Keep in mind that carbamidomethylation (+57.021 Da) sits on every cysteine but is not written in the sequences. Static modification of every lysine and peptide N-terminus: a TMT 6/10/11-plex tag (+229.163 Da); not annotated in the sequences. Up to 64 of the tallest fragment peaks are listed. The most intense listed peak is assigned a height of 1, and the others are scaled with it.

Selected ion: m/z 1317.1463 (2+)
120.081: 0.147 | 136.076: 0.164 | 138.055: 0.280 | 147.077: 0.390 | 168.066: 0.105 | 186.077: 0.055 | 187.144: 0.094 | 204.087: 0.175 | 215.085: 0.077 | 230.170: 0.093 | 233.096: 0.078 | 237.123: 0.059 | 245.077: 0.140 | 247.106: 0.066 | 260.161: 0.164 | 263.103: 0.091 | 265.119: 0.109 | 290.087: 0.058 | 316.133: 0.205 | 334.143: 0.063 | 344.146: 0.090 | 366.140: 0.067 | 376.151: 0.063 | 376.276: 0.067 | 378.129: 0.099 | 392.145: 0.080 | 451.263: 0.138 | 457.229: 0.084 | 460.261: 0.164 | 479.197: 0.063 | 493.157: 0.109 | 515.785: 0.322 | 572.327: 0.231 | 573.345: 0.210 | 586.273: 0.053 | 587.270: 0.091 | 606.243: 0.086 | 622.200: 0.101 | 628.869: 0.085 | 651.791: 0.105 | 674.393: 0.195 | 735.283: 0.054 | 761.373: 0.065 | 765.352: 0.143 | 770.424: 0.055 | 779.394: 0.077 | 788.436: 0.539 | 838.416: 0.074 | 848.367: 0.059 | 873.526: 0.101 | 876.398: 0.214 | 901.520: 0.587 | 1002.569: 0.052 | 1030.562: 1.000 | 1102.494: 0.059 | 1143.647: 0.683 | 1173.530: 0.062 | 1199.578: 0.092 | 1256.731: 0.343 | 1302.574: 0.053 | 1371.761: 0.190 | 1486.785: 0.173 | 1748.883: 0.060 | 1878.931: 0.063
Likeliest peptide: TELTNIELLDDFDEYTMTIQ 99%
Molecular formula: C113[13C]4H182N23[15N]O42S | Calculated monoisotopic mass: 2632.2669 Da | Mass error: +4.2 ppm | Bonds covered: 13 of 19 | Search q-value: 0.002 | Protein match: Complement C3 (C3, P01027) | Position in protein: 1547-1566 | Observed mass: 2632.278 Da
Assignments: 147.077 is y1, 260.161 is y2, 460.261 is b2, 573.345 is b3, 674.393 is b4, 788.436 is b5, 901.520 is b6, 1030.562 is b7, 1143.647 is b8, 1256.731 is b9, 1371.761 is b10, 1486.785 is b11, 1748.883 is b13, 770.424 is b5-H2O, 873.526 is a6, 1002.569 is a7, 215.085 is internal-TM-H2O, 233.096 is internal-TM, 237.123 is internal-YT-CO, 245.077 is internal-DE, 247.106 is internal-YT-H2O, 263.103 is internal-DF, 265.119 is internal-YT, 316.133 is internal-TMT-H2O, 334.143 is internal-TMT, 344.146 is internal-LDD, 378.129 is internal-DDF, 392.145 is internal-FDE, 457.229 is internal-LLDD, 493.157 is internal-DDFD, 120.081 is imm(F), 136.076 is imm(Y), 230.170 is tag ion

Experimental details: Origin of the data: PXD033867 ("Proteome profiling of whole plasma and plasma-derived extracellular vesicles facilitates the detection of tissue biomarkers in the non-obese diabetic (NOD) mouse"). The biological source of the sample is Mus musculus. Experimental condition: strain: NOD; fraction: HiRIEF fraction 01. Enzymatic digestion was performed using trypsin. The instrument in this experiment was Q Exactive HF; ions were fragmented by HCD.